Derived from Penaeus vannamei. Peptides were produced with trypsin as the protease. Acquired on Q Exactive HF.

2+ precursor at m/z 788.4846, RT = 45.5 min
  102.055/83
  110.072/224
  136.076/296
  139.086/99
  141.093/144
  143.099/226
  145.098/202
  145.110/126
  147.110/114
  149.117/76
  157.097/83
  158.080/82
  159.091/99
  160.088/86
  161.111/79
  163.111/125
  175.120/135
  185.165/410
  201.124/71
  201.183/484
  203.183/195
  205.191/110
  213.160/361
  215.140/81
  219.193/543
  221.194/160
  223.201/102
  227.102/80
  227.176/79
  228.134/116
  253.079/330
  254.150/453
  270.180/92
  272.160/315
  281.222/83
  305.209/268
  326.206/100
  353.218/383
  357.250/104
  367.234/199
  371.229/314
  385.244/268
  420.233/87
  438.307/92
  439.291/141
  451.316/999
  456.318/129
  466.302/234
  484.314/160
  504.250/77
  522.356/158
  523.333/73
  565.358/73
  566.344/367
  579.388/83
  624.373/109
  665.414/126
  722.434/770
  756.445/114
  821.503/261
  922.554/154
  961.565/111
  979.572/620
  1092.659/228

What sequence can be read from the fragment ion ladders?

Taking the precursor at m/z 788.4846 with its charge of 2+, we get a neutral mass of 1574.955 Da.

Start at 19.018 (water plus a proton) and follow the y series from the C-terminus:
y1 451.316: +432.298 = K(+304.21)
y2 566.344: +115.028 = D
y3 665.414: +99.070 = V
y4 722.434: +57.020 = G
y5 821.503: +99.069 = V
y6 922.554: +101.051 = T
y7 979.572: +57.018 = G
y8 1092.659: +113.087 = L/I
The whole peptide (MH+) lies 483.30 above the last y ion, matching an open gap

The b-ion series, read from the N-terminus, with a start of 1.007 (one proton):
b2 213.160: +212.153 = a gap consistent with L/I + V
b3 270.180: +57.020 = G
b4 371.229: +101.049 = T
b5 484.314: +113.085 = L/I

The steps fix [212.153]GTLLGTVGVDK[+304.2054], where a mass stands for residues that they leave open. Mass does not tell L from I, so L stands for either.

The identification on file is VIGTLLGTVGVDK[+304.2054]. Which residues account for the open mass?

212.153 Da is VI, whose residues add up to 212.152.
Peptide mass: 1574.955 Da (calculated).

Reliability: confident
Peak labels: 451.316 = y1, 722.434 = y4, 979.572 = y7, 254.150 = IGT-H2O internal, 185.165 = a2, 353.218 = b4-H2O, 566.344 = y2, 213.160 = b2, 272.160 = IGT internal, 371.229 = b4, 385.244 = IGTL internal, 821.503 = y5, 466.302 = b5-H2O, 1092.659 = y8, 484.314 = b5, 922.554 = y6, 456.318 = a5, 665.414 = y3, 961.565 = y7-H2O, 270.180 = b3, 579.388 = b6-H2O, 157.097 = VG internal, 215.140 = TL internal, 227.176 = LL internal, 201.124 = TV internal